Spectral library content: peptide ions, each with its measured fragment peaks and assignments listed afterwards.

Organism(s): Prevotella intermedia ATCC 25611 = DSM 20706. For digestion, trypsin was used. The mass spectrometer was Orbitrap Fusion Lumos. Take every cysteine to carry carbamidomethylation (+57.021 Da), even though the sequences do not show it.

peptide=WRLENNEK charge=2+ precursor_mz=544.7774
84.045 5 immonium E-H2O
84.081 32 immonium K-NH3
86.097 17 immonium L/I
87.055 6 immonium N
102.055 32 immonium E
110.072 8
129.097 5
129.103 100 y1-H2O
130.087 42 y1-NH3
136.076 10
147.113 64 y1
159.093 16 immonium W
175.120 14
178.244 10
185.165 8
215.139 8
223.109 16
240.135 8
244.093 4 int. EN
244.131 12
251.105 5
258.147 27 y2-H2O
276.157 17 y2
309.136 4
326.163 15 b2-NH3
343.190 15 b2
355.163 4
373.174 6 y3-NH3
390.201 6 y3
398.693 9 b6-NH3++
407.704 5
428.726 5
456.279 4 b3
463.212 5 b7-NH3++
464.246 5
488.262 10
495.749 4
504.246 7 y4
520.239 7
526.766 7
527.264 16
527.759 21
535.773 42 prec-H2O++
536.270 84 prec-NH3++
557.322 6 a4
585.318 28 b4
619.282 4
633.325 6
699.362 34 b5
716.388 8
746.373 15 y6
777.298 13
785.410 12 a6
796.376 5 b6-NH3
813.406 73 b6
836.430 5
847.419 18
855.442 10
876.441 6
914.456 35 a7
942.449 76 b7
959.474 8
960.460 16
989.513 4
Assignment confidence: high